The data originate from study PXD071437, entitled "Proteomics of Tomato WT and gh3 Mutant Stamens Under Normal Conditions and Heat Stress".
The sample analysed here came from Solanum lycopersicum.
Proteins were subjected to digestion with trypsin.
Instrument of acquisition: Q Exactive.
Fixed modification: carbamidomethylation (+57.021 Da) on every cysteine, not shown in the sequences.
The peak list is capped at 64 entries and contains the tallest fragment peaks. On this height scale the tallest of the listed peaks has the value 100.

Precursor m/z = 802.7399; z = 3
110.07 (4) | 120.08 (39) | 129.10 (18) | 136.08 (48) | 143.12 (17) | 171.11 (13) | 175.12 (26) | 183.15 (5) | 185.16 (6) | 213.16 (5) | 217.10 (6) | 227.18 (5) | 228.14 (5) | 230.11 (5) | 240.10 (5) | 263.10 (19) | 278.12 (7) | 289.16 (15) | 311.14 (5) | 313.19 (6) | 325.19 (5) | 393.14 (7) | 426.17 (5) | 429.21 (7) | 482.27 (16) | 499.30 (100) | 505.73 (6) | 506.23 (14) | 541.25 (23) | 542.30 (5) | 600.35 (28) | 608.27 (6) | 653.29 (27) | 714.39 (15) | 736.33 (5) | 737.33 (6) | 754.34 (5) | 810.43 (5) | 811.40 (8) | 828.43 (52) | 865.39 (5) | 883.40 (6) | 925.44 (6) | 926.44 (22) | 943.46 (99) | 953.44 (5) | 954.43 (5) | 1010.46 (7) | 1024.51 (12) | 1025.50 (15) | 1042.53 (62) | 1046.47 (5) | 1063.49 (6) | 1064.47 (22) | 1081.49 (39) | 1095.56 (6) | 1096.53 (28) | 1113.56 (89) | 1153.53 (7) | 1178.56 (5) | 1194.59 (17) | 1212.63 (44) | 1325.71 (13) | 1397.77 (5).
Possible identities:
* FDYNLTQQALVAVDNNTPINR	99%
Modified residues: none; Formula: C105H164N30O35; Calculated mass: 2405.1975 Da; Precursor mass error: +0.1 ppm; Matched intensity: 87%; Cleavages seen: 16 of 20; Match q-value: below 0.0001; From protein: Ketol-acid reductoisomerase, chloroplastic (A0A3Q7HC76); Location: 537-557; Organism: Solanum lycopersicum; Observed mass: 2405.198 Da; Residues the ladder does not order: F1-D2, N4-L5, P18-I19
Ions assigned:
mz,ion
499.30,y4
943.46,y8
1113.56,y10
1042.53,y9
828.43,y7
136.08,imm Y
1212.63,y11
1081.49,b9
120.08,imm F
1096.53,y10-NH3
600.35,y5
653.29,b5
175.12,y1
1064.47,b9-NH3
926.44,y8-NH3
263.10,b2
1194.59,b10
143.12,internal VA-CO
482.27,y4-NH3
1025.50,y9-NH3
289.16,y2
714.39,y6
171.11,internal VA
1325.71,y12
1024.51,y9-H2O
811.40,y7-NH3
393.14,internal DYN
278.12,internal YN
1010.46,b8
429.21,internal TQQA
925.44,y8-H2O
185.16,internal LV-CO
1095.56,y10-H2O
313.19,internal QAL
1063.49,b9-H2O
230.11,internal TQ
754.34,b6
228.14,internal NL
810.43,y7-H2O
213.16,internal LV
736.33,b6-H2O
325.19,internal PIN
426.17,b3